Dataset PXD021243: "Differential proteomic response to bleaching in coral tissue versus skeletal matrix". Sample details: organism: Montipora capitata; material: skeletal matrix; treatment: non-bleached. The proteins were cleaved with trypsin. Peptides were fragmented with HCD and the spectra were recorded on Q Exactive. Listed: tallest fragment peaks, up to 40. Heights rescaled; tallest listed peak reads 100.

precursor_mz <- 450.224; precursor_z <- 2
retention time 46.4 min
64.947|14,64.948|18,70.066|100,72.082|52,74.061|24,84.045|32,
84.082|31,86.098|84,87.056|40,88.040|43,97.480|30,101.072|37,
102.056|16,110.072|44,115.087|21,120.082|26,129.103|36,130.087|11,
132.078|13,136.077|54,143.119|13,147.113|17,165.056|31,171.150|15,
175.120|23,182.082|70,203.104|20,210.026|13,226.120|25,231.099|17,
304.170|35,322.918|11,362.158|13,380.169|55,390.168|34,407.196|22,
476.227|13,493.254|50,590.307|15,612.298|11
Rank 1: NQHIPQY (45%); NQHLPQY (45%)
Marked peaks (top candidate): 70.066 = imm. P; 84.045 = imm. Q-NH3; 86.098 = imm. L/I; 87.056 = a1+; 101.072 = imm. Q; 110.072 = imm. H; 136.077 = imm. Y; 182.082 = y1+; 226.120 = int. PQ; 362.158 = b3-H2O+; 380.169 = b3+; 390.168 = y3-NH3+; 407.196 = y3+; 476.227 = b4-NH3+; 493.254 = b4+; 590.307 = b5+